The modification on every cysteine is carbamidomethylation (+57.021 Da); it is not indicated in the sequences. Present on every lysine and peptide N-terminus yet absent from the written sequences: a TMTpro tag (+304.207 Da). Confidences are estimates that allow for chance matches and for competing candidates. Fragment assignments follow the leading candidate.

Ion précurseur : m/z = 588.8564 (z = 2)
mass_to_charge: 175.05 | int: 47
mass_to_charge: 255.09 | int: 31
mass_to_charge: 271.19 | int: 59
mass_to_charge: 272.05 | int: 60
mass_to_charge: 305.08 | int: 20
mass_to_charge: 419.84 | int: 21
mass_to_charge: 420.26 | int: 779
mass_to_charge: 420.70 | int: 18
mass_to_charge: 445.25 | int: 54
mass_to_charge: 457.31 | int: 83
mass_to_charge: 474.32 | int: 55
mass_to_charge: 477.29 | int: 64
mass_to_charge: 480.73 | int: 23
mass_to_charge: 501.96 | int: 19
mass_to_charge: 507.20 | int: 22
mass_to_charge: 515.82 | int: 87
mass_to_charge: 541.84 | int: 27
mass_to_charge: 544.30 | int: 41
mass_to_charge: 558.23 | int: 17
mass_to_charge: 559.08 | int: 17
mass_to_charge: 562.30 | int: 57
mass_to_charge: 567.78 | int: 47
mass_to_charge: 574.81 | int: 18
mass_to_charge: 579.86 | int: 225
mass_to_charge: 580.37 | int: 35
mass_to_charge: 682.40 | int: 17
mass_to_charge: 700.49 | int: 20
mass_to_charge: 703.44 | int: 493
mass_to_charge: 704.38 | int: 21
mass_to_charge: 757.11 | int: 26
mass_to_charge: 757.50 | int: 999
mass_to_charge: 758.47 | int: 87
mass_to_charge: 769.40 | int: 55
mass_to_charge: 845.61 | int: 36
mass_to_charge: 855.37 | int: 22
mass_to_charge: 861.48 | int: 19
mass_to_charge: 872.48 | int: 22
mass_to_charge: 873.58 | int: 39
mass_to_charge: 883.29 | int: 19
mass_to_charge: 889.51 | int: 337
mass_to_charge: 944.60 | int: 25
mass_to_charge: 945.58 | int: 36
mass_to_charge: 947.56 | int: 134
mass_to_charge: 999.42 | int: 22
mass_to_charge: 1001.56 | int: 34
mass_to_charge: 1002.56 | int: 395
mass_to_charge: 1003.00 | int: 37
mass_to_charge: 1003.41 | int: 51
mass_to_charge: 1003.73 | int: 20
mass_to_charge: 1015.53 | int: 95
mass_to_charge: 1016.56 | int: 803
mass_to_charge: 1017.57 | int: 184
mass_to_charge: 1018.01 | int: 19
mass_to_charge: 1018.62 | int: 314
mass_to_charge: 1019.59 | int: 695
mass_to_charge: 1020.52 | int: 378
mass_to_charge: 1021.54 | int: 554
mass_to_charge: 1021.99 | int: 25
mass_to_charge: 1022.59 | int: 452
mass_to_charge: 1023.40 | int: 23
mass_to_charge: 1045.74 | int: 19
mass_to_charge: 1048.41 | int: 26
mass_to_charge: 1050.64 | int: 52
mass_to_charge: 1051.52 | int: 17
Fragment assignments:
175.05	y1
271.19	y2-NH3
420.26	b1
457.31	y3-NH3
474.32	y3
477.29	b2
562.30	a3
579.86	parent-H2O++
703.44	b4
704.38	b4 isotope
757.50	y6
758.47	y6 isotope
889.51	b5
1002.56	b6
ID: DGLLWLR (prob. 99%)
Chemical formula: C49[13C]7H90N12[15N]2O13 | Monoisotopic mass: 1175.6987 Da | Explained intensity: 43% | Cleavages seen: 5 of 6 | Source protein: Tricorn protease homolog (KY5_2665c, A0A291Q885) | Residues: 583-589 | Protein's organism: Streptomyces formicae | Precursor neutral mass: 1175.698 Da | Order taken from the database: none

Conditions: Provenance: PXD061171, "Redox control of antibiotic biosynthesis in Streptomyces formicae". The biological material was derived from Streptomyces formicae. Experimental condition: material: whole-cell biomass; medium: SFM agar; time: 5 days growth. The enzyme used for digestion was trypsin. Mass spectrometer Orbitrap Eclipse, fragmentation CID. Low-resolution MS/MS; allow 0.5 m/z on fragment masses.